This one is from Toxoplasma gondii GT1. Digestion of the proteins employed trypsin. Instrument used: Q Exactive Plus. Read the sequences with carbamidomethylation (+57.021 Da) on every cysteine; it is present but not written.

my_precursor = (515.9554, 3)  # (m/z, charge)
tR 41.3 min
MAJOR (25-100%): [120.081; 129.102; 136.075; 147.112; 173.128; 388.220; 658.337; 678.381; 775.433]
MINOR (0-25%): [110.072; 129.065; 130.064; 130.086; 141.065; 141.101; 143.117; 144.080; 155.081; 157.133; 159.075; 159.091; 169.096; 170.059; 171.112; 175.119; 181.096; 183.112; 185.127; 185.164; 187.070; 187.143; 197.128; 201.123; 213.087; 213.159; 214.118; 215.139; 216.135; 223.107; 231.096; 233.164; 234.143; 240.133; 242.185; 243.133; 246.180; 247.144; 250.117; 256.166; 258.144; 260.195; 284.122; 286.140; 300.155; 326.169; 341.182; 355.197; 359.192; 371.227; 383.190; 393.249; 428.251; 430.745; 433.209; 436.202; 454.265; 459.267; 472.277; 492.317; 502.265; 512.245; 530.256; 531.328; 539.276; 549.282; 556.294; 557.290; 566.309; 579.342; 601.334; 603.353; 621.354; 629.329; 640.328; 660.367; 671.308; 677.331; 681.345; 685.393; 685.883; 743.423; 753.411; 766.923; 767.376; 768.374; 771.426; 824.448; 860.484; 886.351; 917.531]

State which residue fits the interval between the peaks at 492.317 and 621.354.
The residue matching the gap of 129.037 is glutamate (E), residue mass 129.043.

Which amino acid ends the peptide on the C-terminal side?
K, that is, lysine.

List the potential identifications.
DAIKETLPGEVFVK
Probability correct: 99%

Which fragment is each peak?
120.08 F immonium, 129.10 y(1)-H2O, 130.09 y(1)-NH3, 147.11 y(1), 155.08 internal PG, 157.13 internal AI-CO, 159.08 a(2), 185.13 internal AI, 187.07 b(2), 187.14 internal TL-CO, 197.13 y(3)^2, 213.09 internal ET-H2O, 215.14 internal TL, 231.10 internal ET, 240.13 internal KE-H2O, 242.19 internal IK, 246.18 y(2), 247.14 internal VF, 258.14 internal KE, 284.12 internal PGE, 286.14 internal GEV, 300.16 b(3), 341.18 internal KET-H2O, 359.19 internal KET, 371.23 internal IKE, 383.19 internal PGEV, 388.22 y(7)^2, 393.25 y(3), 428.25 b(4), 433.21 internal GEVF, 472.28 internal IKET, 492.32 y(4), 530.26 internal PGEVF, 539.28 b(5)-H2O, 557.29 b(5), 603.35 y(5)-H2O, 621.35 y(5), 629.33 internal PGEVFV, 640.33 b(6)-H2O, 658.34 b(6), 660.37 y(6)-H2O, 678.38 y(6), 743.42 a(7), 753.41 b(7)-H2O, 771.43 b(7), 775.43 y(7)

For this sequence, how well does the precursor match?
Using the theoretical m/z of 515.9556, one obtains an error of -0.4 ppm.

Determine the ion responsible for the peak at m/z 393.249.
m/z 393.249 = y(3); the last 3 residues (FVK), charge 1+.

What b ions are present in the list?
b2, b3, b4, b5, b6 and b7.

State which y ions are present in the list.
y1, y2, y3, y4, y5, y6 and y7.